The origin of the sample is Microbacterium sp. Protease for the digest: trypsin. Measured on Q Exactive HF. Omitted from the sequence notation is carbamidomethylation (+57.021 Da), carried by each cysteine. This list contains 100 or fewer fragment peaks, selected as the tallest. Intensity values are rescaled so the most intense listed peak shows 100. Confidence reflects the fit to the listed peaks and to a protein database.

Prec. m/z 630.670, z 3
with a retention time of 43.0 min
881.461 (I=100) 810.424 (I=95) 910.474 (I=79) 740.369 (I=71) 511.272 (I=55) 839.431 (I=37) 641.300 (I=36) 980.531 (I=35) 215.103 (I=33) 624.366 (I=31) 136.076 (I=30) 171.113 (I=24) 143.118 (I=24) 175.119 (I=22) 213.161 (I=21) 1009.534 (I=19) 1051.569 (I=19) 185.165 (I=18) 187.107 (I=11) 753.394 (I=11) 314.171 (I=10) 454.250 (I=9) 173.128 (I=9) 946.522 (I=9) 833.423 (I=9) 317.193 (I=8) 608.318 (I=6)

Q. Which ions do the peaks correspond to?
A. 175.119 -> y1 +R; 317.193 -> y3 +AA; 454.250 -> y4 +H; 511.272 -> y5 +G; 624.366 -> y6 +L; 753.394 -> y7 +E; 810.424 -> y8 +G; 881.461 -> y9 +A; 980.531 -> y10 +V; 1051.569 -> y11 +A; 641.300 -> b7; 740.369 -> b8 +V; 839.431 -> b9 +V; 910.474 -> b10 +A; 1009.534 -> b11 +V; 143.118 -> internal VA-CO; 171.113 -> internal VA; 187.107 -> internal DV-CO; 215.103 -> internal DV; 314.171 -> internal DVV

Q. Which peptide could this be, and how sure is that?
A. SGARPGDVVAVAGELGHAAR 0.99

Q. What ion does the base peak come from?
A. m/z 881.461 is identified as y9, representing the last 9 residues (AGELGHAAR), charge 1+.

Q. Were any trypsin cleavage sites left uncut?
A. The peptide contains none.

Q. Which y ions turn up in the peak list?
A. y1, y3, y4, y5, y6, y7, y8, y9, y10 and y11.

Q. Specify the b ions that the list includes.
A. b7, b8, b9, b10 and b11.